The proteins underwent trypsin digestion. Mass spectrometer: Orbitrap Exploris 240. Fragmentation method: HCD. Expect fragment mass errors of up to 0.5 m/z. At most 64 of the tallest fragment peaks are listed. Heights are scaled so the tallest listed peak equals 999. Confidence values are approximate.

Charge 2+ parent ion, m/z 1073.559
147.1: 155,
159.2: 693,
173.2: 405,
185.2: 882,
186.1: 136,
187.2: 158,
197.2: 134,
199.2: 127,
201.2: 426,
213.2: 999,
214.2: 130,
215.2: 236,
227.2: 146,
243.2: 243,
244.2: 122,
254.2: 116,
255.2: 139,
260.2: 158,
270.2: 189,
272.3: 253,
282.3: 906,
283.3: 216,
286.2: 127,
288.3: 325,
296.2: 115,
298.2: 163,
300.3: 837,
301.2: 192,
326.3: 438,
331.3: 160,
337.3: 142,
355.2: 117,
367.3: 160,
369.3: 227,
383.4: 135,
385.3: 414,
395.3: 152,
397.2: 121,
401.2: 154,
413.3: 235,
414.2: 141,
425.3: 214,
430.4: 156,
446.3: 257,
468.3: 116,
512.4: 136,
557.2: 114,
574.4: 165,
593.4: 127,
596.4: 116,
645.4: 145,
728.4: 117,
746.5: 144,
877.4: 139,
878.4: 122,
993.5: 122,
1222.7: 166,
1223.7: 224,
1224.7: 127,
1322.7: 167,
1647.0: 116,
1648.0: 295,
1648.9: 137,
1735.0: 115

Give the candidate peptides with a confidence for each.
  VISISPDLVETDMTAQWLK 0.99

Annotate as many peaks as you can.
147.1	y1
159.2	Imm-W
185.2	a2
213.2	b2
243.2	y2-NH3
260.2	y2
272.3	a3
282.3	b3-H2O
300.3	b3
385.3	a4
395.3	b4-H2O
413.3	b4
446.3	y3
574.4	y4
645.4	y5
728.4	y6-H2O
746.5	y6
877.4	y7
1222.7	y10
1647.0	y14

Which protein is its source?
Short-chain dehydrogenase/reductase isoform X1 (406147, A0A7M7MU86), residues 920 to 938 (other genes whose proteins hold it: 1).

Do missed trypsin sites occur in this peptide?
There are none.

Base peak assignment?
The ion b2 accounts for m/z 213.2: the first 2 residues (VI), charge 1+.

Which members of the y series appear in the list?
y1, y2, y3, y4, y5, y6, y7, y10 and y14.